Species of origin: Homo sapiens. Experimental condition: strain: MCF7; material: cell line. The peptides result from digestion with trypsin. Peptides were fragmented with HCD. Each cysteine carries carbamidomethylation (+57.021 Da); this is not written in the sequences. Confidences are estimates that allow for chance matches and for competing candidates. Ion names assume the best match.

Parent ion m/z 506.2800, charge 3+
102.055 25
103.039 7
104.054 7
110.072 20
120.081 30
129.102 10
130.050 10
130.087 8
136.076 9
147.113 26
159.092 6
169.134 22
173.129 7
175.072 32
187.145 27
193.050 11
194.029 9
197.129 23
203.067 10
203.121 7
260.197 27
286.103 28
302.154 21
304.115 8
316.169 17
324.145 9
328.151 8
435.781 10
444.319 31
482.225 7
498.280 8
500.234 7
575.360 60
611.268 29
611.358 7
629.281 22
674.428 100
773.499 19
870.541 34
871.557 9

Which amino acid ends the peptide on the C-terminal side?
K, lysine.

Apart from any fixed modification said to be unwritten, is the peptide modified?
No.

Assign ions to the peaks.
y6+ 674.428, y5+ 575.360, a2+ 175.072, y4+ 444.319, b3-H2O+ 286.103, y2+ 260.197, y3++ 187.145, y1+ 147.113, immonium E 102.055, int. PV 197.129, b6-H2O+ 629.281, int. PV-CO 169.134, int. VMA 302.154, y7+ 773.499, int. MAL 316.169, b2+ 203.067, y8++ 435.781, y1-H2O+ 129.102, int. PVVMA 498.280, int. TEP 328.151, b3+ 304.115, y1-NH3+ 130.087, int. PVVMAL 611.358, b5-H2O+ 500.234, immonium M 104.054

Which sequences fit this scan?
DSTLTEPVVMALLK
Confidence: 99%

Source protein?
Serine/threonine-protein phosphatase 2A 56 kDa regulatory subunit gamma isoform (PPP2R5C, Q13362), residues 278 to 291.

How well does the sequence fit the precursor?
Calculated m/z: 506.2812; error: -2.4 ppm.

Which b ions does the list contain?
b2 and b3.